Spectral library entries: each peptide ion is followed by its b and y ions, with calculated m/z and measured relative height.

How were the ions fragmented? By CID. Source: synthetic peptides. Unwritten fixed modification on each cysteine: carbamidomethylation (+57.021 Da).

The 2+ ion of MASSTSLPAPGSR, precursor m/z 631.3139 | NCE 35
584.3151 ... 100 (y6)
416.2252 ... 21 (y4)
678.3127 ... 21 (b7)
784.4312 ... 16 (y8)
697.3992 ... 12 (y7)
846.4026 ... 8 (b9)
530.2751 ... 7 (y11²⁺)
565.7936 ... 6 (y12²⁺)
885.4789 ... 5 (y9)
1059.5430 ... 5 (y11)
487.2623 ... 4 (y5)
565.2286 ... 4 (b6)
478.1966 ... 3 (b5)
972.5109 ... 3 (y10)
443.2431 ... 2 (y9²⁺)
486.7591 ... 2 (y10²⁺)
775.3655 ... 2 (b8)
1130.5801 ... 2 (y12)
290.1169 ... 1 (b3)
377.1489 ... 1 (b4)
1000.4768 ... 1 (b11)
1087.5088 ... 1 (b12)

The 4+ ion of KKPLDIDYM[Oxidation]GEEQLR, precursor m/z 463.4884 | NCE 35
436.2164 ... 100 (b11³⁺)
545.3042 ... 71 (y4)
560.7890 ... 66 (b9²⁺)
374.1951 ... 55 (b9³⁺)
589.2997 ... 35 (b10²⁺)
487.2713 ... 25 (b8²⁺)
582.3610 ... 25 (b5)
653.8210 ... 21 (b11²⁺)
416.2616 ... 18 (y3)
731.3682 ... 16 (y6)
393.2022 ... 13 (b10³⁺)
479.2307 ... 13 (b12³⁺)
405.7396 ... 9 (b7²⁺)
288.2030 ... 7 (y2)
366.1878 ... 7 (y6²⁺)
521.2371 ... 7 (y8²⁺)
782.3716 ... 6 (b13²⁺)
175.1190 ... 5 (y1)
559.6115 ... 4 (b14³⁺)
718.3423 ... 4 (b12²⁺)
273.1557 ... 3 (y4²⁺)
337.6770 ... 3 (y5²⁺)
348.2262 ... 3 (b6²⁺)
439.7055 ... 3 (y7²⁺)
674.3468 ... 3 (y5)
695.4450 ... 2 (b6)

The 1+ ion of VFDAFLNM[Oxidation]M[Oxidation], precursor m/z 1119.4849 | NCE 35
954.4390 ... 100 (b8)
540.2156 ... 76 (y4)
427.1316 ... 75 (y3)
687.2841 ... 68 (y5)
873.3481 ... 52 (y7)
807.4036 ... 45 (b7)
758.3212 ... 32 (y6)
693.3607 ... 28 (b6)
1020.4165 ... 13 (y8)
580.2766 ... 12 (b5)
313.0887 ... 4 (y2)
433.2082 ... 2 (b4)
362.1711 ... 1 (b3)

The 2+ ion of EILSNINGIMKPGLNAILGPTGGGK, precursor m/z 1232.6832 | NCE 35
1251.7056 ... 100 (y14)
1510.8411 ... 33 (y16)
573.2991 ... 31 (y7)
1379.8005 ... 25 (y15)
686.3832 ... 24 (y8)
1055.0779 ... 16 (y22²⁺)
954.5255 ... 15 (b9)
1892.0674 ... 12 (b18)
1778.9833 ... 11 (b17)
1794.9895 ... 11 (y19)
984.5472 ... 10 (y11)
1680.9465 ... 10 (y18)
516.2776 ... 9 (y6)
799.4672 ... 9 (y9)
841.4414 ... 9 (b8)
1085.5659 ... 8 (b10)
870.5043 ... 7 (y10)
1011.5619 ... 7 (y21²⁺)
1154.6528 ... 7 (y13)
897.9984 ... 6 (y19²⁺)
1111.6199 ... 6 (y23²⁺)
1623.9250 ... 5 (y17)
1097.6313 ... 4 (y12)
1213.6609 ... 4 (b11)
670.3770 ... 3 (b6)
1168.1620 ... 3 (y24²⁺)
1594.8622 ... 3 (b15)
1665.8993 ... 3 (b16)
1949.0889 ... 3 (b19)
557.2930 ... 2 (b5)
626.3564 ... 2 (y14²⁺)
784.4199 ... 2 (b7)
946.5374 ... 2 (b18²⁺)
1102.6090 ... 2 (b22²⁺)
1159.6305 ... 2 (b24²⁺)
1310.7137 ... 2 (b12)
1480.8192 ... 2 (b14)
1908.0735 ... 2 (y20)
889.9953 ... 1 (b17²⁺)
1023.5745 ... 1 (b20²⁺)

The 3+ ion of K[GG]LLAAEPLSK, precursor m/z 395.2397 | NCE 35
370.7187 ... 100 (b6²⁺)
444.2816 ... 90 (y4)
222.6445 ... 45 (y4²⁺)
358.2029 ... 45 (y7²⁺)
356.2292 ... 42 (b2)
469.3133 ... 34 (b3)
322.6843 ... 21 (y6²⁺)
306.1974 ... 20 (b5²⁺)
644.3614 ... 19 (y6)
540.3504 ... 18 (b4)
573.3243 ... 18 (y5)
715.3985 ... 16 (y7)
611.3875 ... 14 (b5)
270.6788 ... 13 (b4²⁺)
414.7449 ... 12 (y8²⁺)
740.4301 ... 12 (b6)
235.1603 ... 10 (b3²⁺)
347.2289 ... 7 (y3)
234.1448 ... 6 (y2)
287.1658 ... 6 (y5²⁺)
147.1128 ... 5 (y1)
471.2870 ... 5 (y9²⁺)
519.3031 ... 5 (b9²⁺)
475.7871 ... 2 (b8²⁺)
419.2451 ... 1 (b7²⁺)

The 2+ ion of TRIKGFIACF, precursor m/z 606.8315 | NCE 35
887.5461 ... 100 (b8)
510.2381 ... 84 (y4)
816.5090 ... 81 (b7)
326.1169 ... 62 (y2)
524.2921 ... 62 (b9²⁺)
499.3351 ... 43 (b4)
703.4250 ... 30 (b6)
371.2401 ... 15 (b3)
397.1540 ... 15 (y3)
258.1561 ... 12 (b2)
408.7581 ... 8 (b7²⁺)
556.3566 ... 8 (b5)
444.2767 ... 7 (b8²⁺)
842.4229 ... 7 (y7)
955.5070 ... 7 (y8)
714.3279 ... 6 (y6)
421.7151 ... 5 (y7²⁺)
1047.5768 ... 4 (b9)
478.2571 ... 2 (y8²⁺)
657.3065 ... 1 (y5)

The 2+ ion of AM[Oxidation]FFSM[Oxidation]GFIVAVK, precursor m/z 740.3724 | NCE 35
1261.6649 ... 100 (y11)
967.5281 ... 97 (y9)
631.3361 ... 57 (y11²⁺)
1114.5966 ... 51 (y10)
1163.5264 ... 48 (b10)
317.2183 ... 35 (y3)
1333.6320 ... 32 (b12)
416.2867 ... 30 (y4)
366.1482 ... 27 (b3)
733.4607 ... 27 (y7)
880.4961 ... 25 (y8)
1064.4580 ... 25 (b9)
529.3708 ... 21 (y5)
676.4392 ... 21 (y6)
1234.5635 ... 21 (b11)
513.2166 ... 16 (b4)
704.8538 ... 16 (y12²⁺)
951.3739 ... 14 (b8)
219.0798 ... 10 (b2)
600.2487 ... 10 (b5)
246.1812 ... 8 (y2)
338.7232 ... 8 (y6²⁺)
367.2340 ... 6 (y7²⁺)
484.2677 ... 6 (y9²⁺)
557.8019 ... 5 (y10²⁺)
804.3055 ... 5 (b7)
747.2841 ... 3 (b6)
440.7517 ... 2 (y8²⁺)

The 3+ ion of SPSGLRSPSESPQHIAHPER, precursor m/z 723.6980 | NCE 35
998.4902 ... 100 (b10)
609.3104 ... 90 (y5)
586.3020 ... 78 (y10²⁺)
780.8919 ... 64 (b15²⁺)
816.4105 ... 54 (b16²⁺)
401.2143 ... 37 (y3)
538.2732 ... 35 (y4)
1085.5222 ... 34 (b11)
884.9399 ... 30 (b17²⁺)
859.4533 ... 29 (y7)
543.2647 ... 23 (b11²⁺)
997.9875 ... 21 (b19²⁺)
542.7859 ... 19 (y9²⁺)
430.2303 ... 16 (y7²⁺)
1310.6335 ... 16 (b13)
993.0010 ... 15 (y18²⁺)
987.5119 ... 11 (y8)
650.8233 ... 10 (y11²⁺)
694.3393 ... 10 (y12²⁺)
685.3628 ... 9 (b7)
949.4850 ... 9 (y17²⁺)
591.7911 ... 8 (b12²⁺)
655.8204 ... 7 (b13²⁺)
1084.5647 ... 6 (y9)
494.2596 ... 5 (y8²⁺)
499.7487 ... 5 (b10²⁺)
598.3307 ... 5 (b6)
742.8657 ... 5 (y13²⁺)
864.4323 ... 5 (y15²⁺)
869.4476 ... 5 (b9)
304.1616 ... 4 (y2)
786.3817 ... 4 (y14²⁺)
1171.5967 ... 4 (y10)
329.1456 ... 3 (b4)
343.1850 ... 3 (b7²⁺)
442.2296 ... 3 (b5)
782.4155 ... 3 (b8)
920.9742 ... 3 (y16²⁺)
435.2274 ... 2 (b9²⁺)
1041.5273 ... 2 (y19²⁺)
1300.6393 ... 2 (y11)
272.1241 ... 1 (b3)
305.1588 ... 1 (y5²⁺)
361.7008 ... 1 (y6²⁺)

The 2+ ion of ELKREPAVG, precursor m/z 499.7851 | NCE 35
435.2638 ... 100 (y8²⁺)
462.2691 ... 65 (b8²⁺)
378.7218 ... 33 (y7²⁺)
656.3726 ... 33 (b5)
628.3413 ... 30 (y6)
343.1976 ... 26 (y4)
756.4363 ... 23 (y7)
412.7349 ... 14 (b7²⁺)
472.2402 ... 14 (y5)
824.4625 ... 14 (b7)
175.1077 ... 9 (y2)
527.3300 ... 9 (b4)
243.1339 ... 5 (b2)
371.2289 ... 5 (b3)
377.2163 ... 2 (b6²⁺)

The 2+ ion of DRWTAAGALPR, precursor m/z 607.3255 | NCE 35
549.8120 ... 100 (y10²⁺)
942.5156 ... 57 (y9)
272.1353 ... 15 (b2)
829.3951 ... 11 (b8)
584.3515 ... 10 (y6)
756.4363 ... 10 (y8)
513.3143 ... 8 (y5)
655.3886 ... 8 (y7)
1039.5320 ... 5 (b10)
385.2558 ... 3 (y3)
456.2929 ... 3 (y4)
758.3580 ... 3 (b7)
175.1190 ... 2 (y1)
458.2146 ... 2 (b3)
520.2696 ... 2 (b10²⁺)
559.2623 ... 2 (b4)
630.2994 ... 2 (b5)
701.3365 ... 2 (b6)